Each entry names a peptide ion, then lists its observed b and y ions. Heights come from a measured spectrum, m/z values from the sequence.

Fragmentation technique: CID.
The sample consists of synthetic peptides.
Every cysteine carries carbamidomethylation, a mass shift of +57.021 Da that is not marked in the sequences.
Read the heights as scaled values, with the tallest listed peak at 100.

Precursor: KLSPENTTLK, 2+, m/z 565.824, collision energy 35
<peaks>
242.186/14 (b2)
260.197/3 (y2)
278.160/1 (b5^2+)
329.218/9 (b3)
335.182/1 (b6^2+)
353.193/1 (y6^2+)
361.245/2 (y3)
385.706/1 (b7^2+)
401.719/8 (y7^2+)
426.271/1 (b4)
436.230/2 (b8^2+)
445.235/6 (y8^2+)
462.292/2 (y4)
492.772/2 (b9^2+)
501.777/1 (y9^2+)
555.314/2 (b5)
576.335/6 (y5)
669.357/1 (b6)
705.378/3 (y6)
770.404/1 (b7)
802.430/56 (y7)
871.452/13 (b8)
889.463/100 (y8)
984.536/15 (b9)
1002.547/56 (y9)
</peaks>

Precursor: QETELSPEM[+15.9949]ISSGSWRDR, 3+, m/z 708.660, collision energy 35
<peaks>
223.627/1 (y3^2+)
258.108/3 (b2)
290.146/1 (y2)
316.667/1 (y4^2+)
359.156/1 (b3)
360.183/1 (y5^2+)
432.210/1 (y7^2+)
446.247/1 (y3)
475.726/3 (y8^2+)
488.199/1 (b4)
532.268/1 (y9^2+)
601.283/2 (b5)
605.785/2 (y10^2+)
632.326/1 (y4)
670.307/4 (y11^2+)
718.833/38 (y12^2+)
719.358/38 (y5)
762.349/100 (y13^2+)
776.380/1 (y6)
785.368/1 (b7)
818.891/52 (y14^2+)
863.412/1 (y7)
883.412/11 (y15^2+)
914.410/1 (b8)
933.936/41 (y16^2+)
950.444/1 (y8)
975.431/2 (b17^2+)
998.457/8 (y17^2+)
1061.446/1 (b9)
1063.528/1 (y9)
1174.530/1 (b10)
1261.562/1 (b11)
</peaks>

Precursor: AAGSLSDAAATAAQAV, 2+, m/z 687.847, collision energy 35
<peaks>
200.103/2 (b3)
287.135/1 (b4)
317.182/15 (y3)
388.219/13 (y4)
400.219/14 (b5)
459.256/30 (y5)
487.251/6 (b6)
560.304/54 (y6)
602.278/10 (b7)
631.341/100 (y7)
673.315/20 (b8)
702.378/15 (y8)
744.352/49 (b9)
773.415/6 (y9)
815.389/66 (b10)
888.442/5 (y10)
916.437/51 (b11)
975.474/10 (y11)
987.474/31 (b12)
1058.511/28 (b13)
1088.558/1 (y12)
1175.590/1 (y13)
1186.570/34 (b14)
1257.607/5 (b15)
</peaks>

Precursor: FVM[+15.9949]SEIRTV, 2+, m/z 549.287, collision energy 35
<peaks>
219.134/51 (y2)
244.663/1 (y4^2+)
247.144/26 (b2)
309.184/1 (y5^2+)
375.235/48 (y3)
394.180/49 (b3)
426.218/74 (y7^2+)
440.223/14 (b7^2+)
475.752/18 (y8^2+)
481.212/9 (b4)
488.319/80 (y4)
490.747/31 (b8^2+)
610.254/25 (b5)
617.362/18 (y5)
704.394/84 (y6)
723.338/13 (b6)
851.429/100 (y7)
879.439/25 (b7)
950.498/1 (y8)
980.487/2 (b8)
</peaks>

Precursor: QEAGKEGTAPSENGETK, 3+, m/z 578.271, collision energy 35
<peaks>
189.105/1 (y3^2+)
248.160/9 (y2)
258.108/2 (b2)
274.637/1 (y5^2+)
322.156/1 (b6^2+)
329.146/1 (b3)
339.159/1 (y6^2+)
377.203/1 (y3)
382.675/1 (y7^2+)
386.167/1 (b4)
401.190/1 (b8^2+)
431.201/100 (y8^2+)
434.225/2 (y4)
436.709/3 (b9^2+)
466.720/10 (y9^2+)
485.235/1 (b10^2+)
514.262/2 (b5)
517.243/1 (y10^2+)
528.751/1 (b11^2+)
545.754/2 (y11^2+)
548.267/3 (y5)
643.305/1 (b6)
674.323/1 (y13^2+)
677.310/3 (y6)
700.326/1 (b7)
702.834/9 (y14^2+)
738.352/26 (y15^2+)
743.326/3 (b15^2+)
764.342/6 (y7)
793.850/2 (b16^2+)
801.374/1 (b8)
802.874/1 (y16^2+)
861.395/40 (y8)
872.411/3 (b9)
932.432/2 (y9)
1033.480/1 (y10)
1056.496/1 (b11)
1090.501/1 (y11)
1219.544/1 (y12)
</peaks>

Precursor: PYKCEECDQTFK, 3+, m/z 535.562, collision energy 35
<peaks>
195.113/1 (b3^2+)
198.118/1 (y3^2+)
261.123/6 (b2)
262.147/2 (y4^2+)
275.128/1 (b4^2+)
294.181/9 (y2)
319.661/1 (y5^2+)
339.649/3 (b5^2+)
389.218/3 (b3)
395.229/10 (y3)
399.676/6 (y6^2+)
404.171/10 (b6^2+)
464.197/1 (y7^2+)
484.186/6 (b7^2+)
523.287/23 (y4)
528.719/1 (y8^2+)
541.700/8 (b8^2+)
549.249/2 (b4)
605.729/3 (b9^2+)
608.734/2 (y9^2+)
638.314/22 (y5)
656.253/5 (b10^2+)
672.782/62 (y10^2+)
678.292/4 (b5)
729.787/6 (b11^2+)
754.313/100 (y11^2+)
798.345/25 (y6)
807.334/5 (b6)
927.388/6 (y7)
967.365/2 (b7)
1056.430/3 (y8)
1082.392/1 (b8)
1210.450/1 (b9)
1216.461/6 (y9)
1311.498/1 (b10)
1344.556/1 (y10)
</peaks>

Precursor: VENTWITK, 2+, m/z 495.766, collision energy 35
<peaks>
147.113/1 (y1)
229.118/36 (b2)
248.160/7 (y2)
274.166/1 (y4^2+)
324.689/1 (y5^2+)
343.161/4 (b3)
361.245/6 (y3)
381.711/1 (y6^2+)
444.209/3 (b4)
446.232/2 (y7^2+)
547.324/8 (y4)
630.288/3 (b5)
648.372/11 (y5)
743.372/4 (b6)
762.414/100 (y6)
844.420/3 (b7)
891.457/13 (y7)
</peaks>

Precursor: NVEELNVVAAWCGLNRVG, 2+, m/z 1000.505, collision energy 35
<peaks>
331.209/4 (y3)
343.161/2 (b3)
445.252/7 (y4)
472.204/4 (b4)
516.756/1 (y9^2+)
552.274/2 (y10^2+)
558.336/5 (y5)
585.288/6 (b5)
615.357/19 (y6)
651.343/3 (y12^2+)
699.331/6 (b6)
708.364/3 (y13^2+)
775.388/40 (y7)
798.399/41 (b7)
829.428/7 (y15^2+)
897.468/31 (b8)
913.454/100 (b16^2+)
943.483/14 (y17^2+)
961.467/57 (y8)
962.989/60 (b17^2+)
968.505/44 (b9)
1032.504/34 (y9)
1039.542/31 (b10)
1103.542/53 (y10)
1202.610/41 (y11)
1225.621/77 (b11)
1301.678/9 (y12)
1385.652/11 (b12)
1415.721/8 (y13)
1442.673/3 (b13)
1528.805/4 (y14)
1555.757/9 (b14)
1657.848/2 (y15)
1669.800/5 (b15)
1786.891/1 (y16)
1825.901/1 (b16)
</peaks>